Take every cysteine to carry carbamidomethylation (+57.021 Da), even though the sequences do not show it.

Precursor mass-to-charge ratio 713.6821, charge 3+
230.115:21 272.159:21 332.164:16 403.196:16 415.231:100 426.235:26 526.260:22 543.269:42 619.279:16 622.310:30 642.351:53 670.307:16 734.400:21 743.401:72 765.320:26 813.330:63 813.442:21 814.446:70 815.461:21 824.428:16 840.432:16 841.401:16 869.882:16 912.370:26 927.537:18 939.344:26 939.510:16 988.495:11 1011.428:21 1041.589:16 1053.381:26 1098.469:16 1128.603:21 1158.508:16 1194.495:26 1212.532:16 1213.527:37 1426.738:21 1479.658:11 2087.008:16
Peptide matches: {"GGETEQYFVSGGIATVQPGNK": "probable"}
Modified residues: none | Explained intensity: 54% | Backbone bonds with an ion: 9 of 20 | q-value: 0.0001 | Neutral mass: 2138.024 Da | Stretches of unproven order: G1-Y7, V16-Q17, P18-K21
Fragment assignments:
272.16 ATV internal
415.23 y4
426.24 TVQP internal
526.26 y5-17
642.35 y6
743.40 y7
765.32 b7
814.45 y8
824.43 y16-18^2+
912.37 b8
927.54 y9
1011.43 b9
1041.59 y11
1098.47 b10
1128.60 y12
1194.50 b12-18
1212.53 b12
1479.66 b15-18
Probably mixed in: MSLALPTGAVM[Oxidation]NCCDNSGAR [z=3] - b3 332.16, y6 619.28, y8 939.34, y9 1053.38

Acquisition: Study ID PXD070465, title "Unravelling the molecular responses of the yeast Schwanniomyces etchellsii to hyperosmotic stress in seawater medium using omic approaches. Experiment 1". Experimental condition: organism: Schwanniomyces etchellsii; strain: CECT 11406; material: yeast cells. Digestion of the proteins employed trypsin. Data acquired on TripleTOF 6600+.